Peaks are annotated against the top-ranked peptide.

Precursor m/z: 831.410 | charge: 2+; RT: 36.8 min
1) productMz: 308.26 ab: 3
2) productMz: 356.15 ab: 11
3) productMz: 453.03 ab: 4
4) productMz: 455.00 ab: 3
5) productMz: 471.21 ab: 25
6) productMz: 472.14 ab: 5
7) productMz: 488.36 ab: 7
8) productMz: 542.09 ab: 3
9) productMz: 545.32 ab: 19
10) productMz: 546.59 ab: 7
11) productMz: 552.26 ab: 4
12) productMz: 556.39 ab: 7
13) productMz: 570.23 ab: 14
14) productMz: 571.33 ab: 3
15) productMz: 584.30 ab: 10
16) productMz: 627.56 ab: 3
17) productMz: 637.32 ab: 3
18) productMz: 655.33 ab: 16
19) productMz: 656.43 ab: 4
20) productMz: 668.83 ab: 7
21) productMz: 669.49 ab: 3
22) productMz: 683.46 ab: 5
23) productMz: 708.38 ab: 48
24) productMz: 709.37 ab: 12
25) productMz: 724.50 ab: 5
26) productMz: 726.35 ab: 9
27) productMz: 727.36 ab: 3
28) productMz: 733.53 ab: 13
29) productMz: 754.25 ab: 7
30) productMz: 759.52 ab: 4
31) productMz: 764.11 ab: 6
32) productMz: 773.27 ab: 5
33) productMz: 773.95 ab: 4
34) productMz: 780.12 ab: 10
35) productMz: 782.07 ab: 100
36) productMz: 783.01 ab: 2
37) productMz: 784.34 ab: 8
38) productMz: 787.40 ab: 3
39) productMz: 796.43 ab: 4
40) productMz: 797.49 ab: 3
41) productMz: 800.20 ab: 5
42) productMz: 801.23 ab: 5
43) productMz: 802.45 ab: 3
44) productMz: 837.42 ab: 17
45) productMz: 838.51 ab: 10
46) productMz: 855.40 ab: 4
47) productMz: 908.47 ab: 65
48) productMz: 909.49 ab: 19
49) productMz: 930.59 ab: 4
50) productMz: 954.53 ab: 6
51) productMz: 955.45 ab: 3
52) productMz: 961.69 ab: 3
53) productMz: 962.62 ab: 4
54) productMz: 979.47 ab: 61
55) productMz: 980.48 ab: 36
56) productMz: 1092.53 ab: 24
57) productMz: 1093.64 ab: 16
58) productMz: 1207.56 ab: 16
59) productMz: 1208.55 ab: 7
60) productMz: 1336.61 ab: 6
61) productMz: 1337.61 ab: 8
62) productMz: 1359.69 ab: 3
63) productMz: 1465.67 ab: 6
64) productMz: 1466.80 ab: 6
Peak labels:
- 488.36: y4
- 545.32: y5 +G
- 708.38: y6 +Y
- 837.42: y7 +E
- 908.47: y8 +A
- 979.47: y9 +A
- 1092.53: y10 +I
- 1207.56: y11 +D
- 1336.61: y12 +E
- 668.83: y12++
- 1465.67: y13 +E
- 733.53: y13++
- 782.07: y14++ +P
- 570.23: b5
- 683.46: b6 +I
- 754.25: b7 +A
- 954.53: b9 +AE
- 1359.69: b13
- 471.21: y4-NH3
- 308.26: b3-H2O
- 552.26: b5-H2O
- 655.33: a6
- 726.35: a7
- 472.14: y4-NH3 13C
- 571.33: b5 13C
- 709.37: y6 13C
- 838.51: y7 13C
- 909.49: y8 13C
- 955.45: b9 13C
- 980.48: y9 13C
- 1093.64: y10 13C
- 1208.55: y11 13C
- 1466.80: y13 13C
Assignment: VPEEDIAAEYGGQKR - weak, 50%; VPEEDLAAEYGGQKR - weak, 50%

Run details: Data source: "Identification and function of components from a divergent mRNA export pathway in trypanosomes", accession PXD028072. The sample was obtained from Trypanosoma cruzi Dm28c. Experimental condition: strain: Dm28c; treatment: pull-down bait TcSub2. The protease used was trypsin. These spectra were measured on LTQ Orbitrap XL ETD. MS2 resolution: low (0.5 m/z tolerance).